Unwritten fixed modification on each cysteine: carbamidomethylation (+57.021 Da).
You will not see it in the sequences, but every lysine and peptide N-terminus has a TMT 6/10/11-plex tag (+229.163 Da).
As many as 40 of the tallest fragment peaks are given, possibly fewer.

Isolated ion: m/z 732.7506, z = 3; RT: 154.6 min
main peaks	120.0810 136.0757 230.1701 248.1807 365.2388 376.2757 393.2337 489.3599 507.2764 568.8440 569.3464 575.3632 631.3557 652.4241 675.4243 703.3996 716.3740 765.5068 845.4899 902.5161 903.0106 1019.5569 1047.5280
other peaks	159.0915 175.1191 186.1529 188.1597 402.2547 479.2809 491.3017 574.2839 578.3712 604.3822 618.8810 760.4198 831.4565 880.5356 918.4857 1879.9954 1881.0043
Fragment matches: {"376.28": "y1", "489.36": "y2", "652.42": "y3", "765.51": "y4", "880.54": "y5", "575.36": "y7 2+", "845.49": "y13 2+", "902.52": "y14 2+", "393.23": "b1", "507.28": "b2", "703.40": "b4", "760.42": "b5", "831.46": "b6", "918.49": "b7", "1047.53": "b8", "716.37": "b11 2+", "365.24": "a1", "479.28": "a2", "136.08": "imm. Y", "230.17": "intact tag", "903.01": "y14 2+ isotope"}
Match: YNPVGASELRDLYLK (99%)
Mods: only the fixed ones; Formula: C95[13C]8H164N22[15N]2O28; Mass error: -2.6 ppm; Cleavages seen: 12 of 14; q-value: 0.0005; Stretches of unproven order: P3-V4, L9-R10

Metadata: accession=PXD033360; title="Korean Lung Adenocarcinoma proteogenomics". The sample analysed here came from Homo sapiens. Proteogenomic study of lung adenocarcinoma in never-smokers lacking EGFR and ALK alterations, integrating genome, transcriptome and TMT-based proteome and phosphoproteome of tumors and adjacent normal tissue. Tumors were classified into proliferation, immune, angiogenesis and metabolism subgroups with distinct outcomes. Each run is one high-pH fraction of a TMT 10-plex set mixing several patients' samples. Sample conditions: material: lung tissue; clinical group: never-smoker lung adenocarcinoma without EGFR or ALK alteration; extract: tryptic peptides, high-pH reversed-phase fraction, global proteome; fraction: 7. Digestion was done with trypsin. Which instrument and fragmentation? Q Exactive and HCD.